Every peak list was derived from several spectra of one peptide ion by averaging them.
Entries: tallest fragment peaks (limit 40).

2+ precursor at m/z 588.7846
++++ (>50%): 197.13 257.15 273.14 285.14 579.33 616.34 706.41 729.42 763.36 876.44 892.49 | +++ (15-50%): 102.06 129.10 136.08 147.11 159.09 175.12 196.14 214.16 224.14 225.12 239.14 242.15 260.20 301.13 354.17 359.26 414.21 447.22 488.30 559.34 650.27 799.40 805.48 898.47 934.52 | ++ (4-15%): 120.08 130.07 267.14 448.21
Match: NWLLWC[Carbamidomethyl]ER (firm)
Matched intensity: 26%
Bond coverage: 4 of 7
Order taken from the database: N1-W2, W5-E7
Ions assigned: Imm-E 102.06; Imm-W 159.09; y1 175.12; a2 273.14; b2 301.13; b3 414.21; y4 650.27; y5 763.36; y6 876.44

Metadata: Source species: Escherichia coli. The data were collected using HCD fragmentation.